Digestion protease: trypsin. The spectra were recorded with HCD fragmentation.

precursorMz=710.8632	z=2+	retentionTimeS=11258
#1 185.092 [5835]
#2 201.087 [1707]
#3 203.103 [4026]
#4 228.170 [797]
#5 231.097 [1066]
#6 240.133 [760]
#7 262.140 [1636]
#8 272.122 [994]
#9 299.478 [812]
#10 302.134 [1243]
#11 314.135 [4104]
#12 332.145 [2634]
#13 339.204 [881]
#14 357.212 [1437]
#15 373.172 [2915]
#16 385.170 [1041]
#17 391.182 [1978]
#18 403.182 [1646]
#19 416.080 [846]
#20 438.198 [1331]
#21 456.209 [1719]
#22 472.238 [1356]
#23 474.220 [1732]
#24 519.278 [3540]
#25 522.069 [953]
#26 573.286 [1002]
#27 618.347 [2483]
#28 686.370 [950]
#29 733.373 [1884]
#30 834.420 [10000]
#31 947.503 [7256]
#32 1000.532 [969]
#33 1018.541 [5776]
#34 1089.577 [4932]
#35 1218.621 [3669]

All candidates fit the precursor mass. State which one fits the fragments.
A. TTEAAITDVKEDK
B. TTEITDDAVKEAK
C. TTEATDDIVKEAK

Answer: A

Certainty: 99%
Peak labels:
- 185.092: b2-H2O
- 201.087: internal EA
- 203.103: b2
- 228.170: internal VK
- 231.097: internal TE
- 262.140: y2
- 272.122: internal EAA
- 302.134: internal TEA
- 314.135: b3-H2O
- 332.145: b3
- 339.204: internal VKE-H2O
- 357.212: internal VKE
- 373.172: y3-H2O
- 385.170: b4-H2O
- 391.182: y3
- 403.182: b4
- 456.209: b5-H2O
- 472.238: internal DVKE
- 474.220: b5
- 519.278: y4
- 618.347: y5
- 733.373: y6
- 834.420: y7
- 947.503: y8
- 1000.532: y9-H2O
- 1018.541: y9
- 1089.577: y10
- 1218.621: y11